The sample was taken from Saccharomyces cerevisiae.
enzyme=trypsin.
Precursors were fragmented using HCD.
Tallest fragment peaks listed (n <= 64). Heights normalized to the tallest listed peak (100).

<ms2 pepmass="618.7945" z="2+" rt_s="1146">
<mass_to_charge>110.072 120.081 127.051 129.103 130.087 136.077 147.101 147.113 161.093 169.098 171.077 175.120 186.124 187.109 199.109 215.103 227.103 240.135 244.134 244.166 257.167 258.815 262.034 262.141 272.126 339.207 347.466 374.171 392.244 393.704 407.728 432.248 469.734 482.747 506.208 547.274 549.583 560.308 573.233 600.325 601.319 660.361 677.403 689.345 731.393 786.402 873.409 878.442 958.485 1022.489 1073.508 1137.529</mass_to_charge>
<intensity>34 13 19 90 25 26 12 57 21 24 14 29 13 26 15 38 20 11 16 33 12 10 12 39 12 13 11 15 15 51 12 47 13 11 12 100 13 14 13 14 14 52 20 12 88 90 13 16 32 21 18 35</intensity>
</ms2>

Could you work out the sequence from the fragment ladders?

Given a precursor m/z of 618.7945 and a charge of 2+, the neutral mass equals 1235.574 Da.

y ladder from the C-terminus, baseline water + proton = 19.018:
y1 147.113: +128.095 = K
y2 262.141: +115.028 = D
y4 432.248: +170.107 = possibly A + V, or G + L/I
y5 547.274: +115.026 = tentatively D
y6 660.361: +113.087 = L/I
y7 731.393: +71.032 = A
y8 878.442: +147.049 = M(+15.99)
y10 1022.489: +144.047 = possibly G + S
y11 1137.529: +115.040 = D
Beyond the last y ion, up to the whole peptide (MH+): 99.05 = V

b series | from N-terminus | start H+ (1.007):
b2 215.103: +214.096 = possibly D + V
b3 272.126: +57.023 = G

Between the cleavages of b 272.126 and y 878.442, by the precursor mass: 87.02 = S

Sequence with mass gaps: VDGSM[+15.9949]AL[115.026 Da][170.107 Da]DK. Any L could be I.

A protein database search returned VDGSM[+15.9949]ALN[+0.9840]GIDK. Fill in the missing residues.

- N[+0.9840]: calculated 115.027, observed 115.026
- GI: calculated 170.106, observed 170.107
Total: 1235.570 Da calculated, 1235.574 Da from the precursor.

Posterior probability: 0.99
Ion assignments:
- 147.113: y_1
- 262.141: y_2
- 432.248: y_4
- 547.274: y_5
- 660.361: y_6
- 731.393: y_7
- 878.442: y_8
- 1022.489: y_10
- 1137.529: y_11
- 215.103: b_2
- 272.126: b_3
- 129.103: y_1-H2O
- 130.087: y_1-NH3
- 958.485: y_10-CH4SO
- 187.109: a_2
- 244.134: a_3